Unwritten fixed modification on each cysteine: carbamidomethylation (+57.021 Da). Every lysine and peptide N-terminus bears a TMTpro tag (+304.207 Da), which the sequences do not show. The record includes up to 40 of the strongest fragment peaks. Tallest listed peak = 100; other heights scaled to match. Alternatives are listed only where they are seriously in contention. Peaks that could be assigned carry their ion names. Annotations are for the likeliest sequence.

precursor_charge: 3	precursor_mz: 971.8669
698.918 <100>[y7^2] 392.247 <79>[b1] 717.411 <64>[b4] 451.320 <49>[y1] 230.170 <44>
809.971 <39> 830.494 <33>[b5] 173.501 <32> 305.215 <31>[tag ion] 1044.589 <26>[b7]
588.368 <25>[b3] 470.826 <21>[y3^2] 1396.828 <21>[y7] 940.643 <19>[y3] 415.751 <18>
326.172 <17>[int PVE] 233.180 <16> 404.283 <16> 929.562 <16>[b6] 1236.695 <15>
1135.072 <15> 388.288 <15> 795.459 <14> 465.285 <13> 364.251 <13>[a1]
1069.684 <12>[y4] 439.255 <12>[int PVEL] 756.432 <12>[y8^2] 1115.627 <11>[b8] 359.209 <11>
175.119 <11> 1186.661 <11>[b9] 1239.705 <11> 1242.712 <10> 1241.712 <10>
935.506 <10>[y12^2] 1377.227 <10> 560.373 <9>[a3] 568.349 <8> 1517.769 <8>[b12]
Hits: {"SPVELVDAASEDPTEEGKK": 0.99}
PTMs: only the fixed ones | Precursor error: -0.4 ppm | Intensity explained: 66% | Precursor neutral mass: 2912.579 Da

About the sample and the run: The sample analysed here came from Rattus norvegicus. Experimental condition: material: whole brain. The peptides come from proteins digested with trypsin. Peptides were fragmented with HCD and the spectra were recorded on Orbitrap Fusion.